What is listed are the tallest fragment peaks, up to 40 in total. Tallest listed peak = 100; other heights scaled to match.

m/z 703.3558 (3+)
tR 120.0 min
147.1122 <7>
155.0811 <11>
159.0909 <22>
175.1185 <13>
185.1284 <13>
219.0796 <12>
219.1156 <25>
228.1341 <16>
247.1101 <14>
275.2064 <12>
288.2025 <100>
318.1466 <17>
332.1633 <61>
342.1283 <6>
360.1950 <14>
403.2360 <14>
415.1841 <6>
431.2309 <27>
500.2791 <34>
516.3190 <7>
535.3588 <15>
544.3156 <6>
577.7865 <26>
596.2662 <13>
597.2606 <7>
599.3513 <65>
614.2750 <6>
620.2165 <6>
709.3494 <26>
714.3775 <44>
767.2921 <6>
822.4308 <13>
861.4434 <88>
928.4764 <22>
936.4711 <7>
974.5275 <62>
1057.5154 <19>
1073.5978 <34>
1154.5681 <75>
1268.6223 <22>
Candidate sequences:
  QALDEGLLNPEDYDFIKK 0.90
Mods: none
Chemical formula: C95H146N22O32
Mass error: -0.8 ppm
Backbone bonds with an ion: 7 of 17
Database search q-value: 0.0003
Order not shown by the fragments: Q1-G6, L7-N9, D12-D14, F15-I16
Fragment annotation:
147.1122: y1 +K
275.2064: y2 +K
535.3588: y4 +FI
928.4764: y7 +DYD
1057.5154: y8 +E
1154.5681: y9 +P
577.7865: y9^2
614.2750: b6
596.2662: b6-18
709.3494: b7-18
822.4308: b8-18
936.4711: b9-18
342.1283: internal PED
415.1841: internal LDEG
620.2165: internal PEDYD

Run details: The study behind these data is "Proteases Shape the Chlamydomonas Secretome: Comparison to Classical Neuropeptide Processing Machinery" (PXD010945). Source organism: Chlamydomonas reinhardtii. Sample conditions: material: soluble secretome of mating gametes; extract: SDS-PAGE gel slice, tryptic digest. Digestion protease: trypsin. Instrument: Orbitrap Fusion.